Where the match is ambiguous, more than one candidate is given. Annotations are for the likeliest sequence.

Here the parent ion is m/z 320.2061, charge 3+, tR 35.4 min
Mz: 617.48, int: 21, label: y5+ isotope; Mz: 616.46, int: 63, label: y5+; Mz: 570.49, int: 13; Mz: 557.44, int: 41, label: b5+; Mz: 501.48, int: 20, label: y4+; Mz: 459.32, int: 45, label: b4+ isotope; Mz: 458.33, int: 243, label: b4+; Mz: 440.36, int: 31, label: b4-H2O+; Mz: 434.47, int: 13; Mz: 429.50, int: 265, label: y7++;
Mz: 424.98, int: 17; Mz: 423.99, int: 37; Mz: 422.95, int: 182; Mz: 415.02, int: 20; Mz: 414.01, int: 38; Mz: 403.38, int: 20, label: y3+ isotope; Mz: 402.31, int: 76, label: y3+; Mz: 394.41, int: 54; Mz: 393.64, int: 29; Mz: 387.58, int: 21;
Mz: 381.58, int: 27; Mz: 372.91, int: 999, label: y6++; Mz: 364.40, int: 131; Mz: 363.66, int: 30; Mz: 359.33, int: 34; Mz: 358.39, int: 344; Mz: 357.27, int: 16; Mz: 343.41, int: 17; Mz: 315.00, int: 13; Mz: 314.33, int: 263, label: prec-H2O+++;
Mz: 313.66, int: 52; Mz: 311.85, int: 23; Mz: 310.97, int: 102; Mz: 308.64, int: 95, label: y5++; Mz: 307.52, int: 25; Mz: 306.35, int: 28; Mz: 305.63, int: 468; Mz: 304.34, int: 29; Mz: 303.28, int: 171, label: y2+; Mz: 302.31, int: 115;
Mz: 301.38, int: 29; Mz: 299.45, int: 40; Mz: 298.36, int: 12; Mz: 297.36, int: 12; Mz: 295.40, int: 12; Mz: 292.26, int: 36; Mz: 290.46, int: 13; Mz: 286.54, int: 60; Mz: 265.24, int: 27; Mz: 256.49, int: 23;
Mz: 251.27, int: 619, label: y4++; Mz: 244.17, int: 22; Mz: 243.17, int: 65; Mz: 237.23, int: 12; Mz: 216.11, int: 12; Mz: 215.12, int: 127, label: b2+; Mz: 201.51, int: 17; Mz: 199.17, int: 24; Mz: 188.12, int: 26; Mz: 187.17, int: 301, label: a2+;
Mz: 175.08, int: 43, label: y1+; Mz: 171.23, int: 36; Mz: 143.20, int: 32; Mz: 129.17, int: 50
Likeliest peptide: TLKDVVKR, probability 99%
Mods: none | Chemical formula: C42H79N13O12 | Precursor error: -0.7 ppm | Matched intensity: 59% | Bond coverage: 7 of 7 | Organism: Clostridioides difficile | Precursor neutral mass: 957.596 Da

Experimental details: The sample was obtained from Clostridioides difficile 630. Experimental condition: strain: 630Δerm; material: cells; extract: cytosolic protein fraction; medium: brain heart infusion (BHI) complex medium; time: late exponential phase; internal standard: 15N-labelled cells grown on 15N-CDCM. Protein cleavage by trypsin. Instrument used: LTQ Orbitrap Velos. Fragmentation used: CID. Fragments were measured at unit resolution, so match them within 0.5 m/z.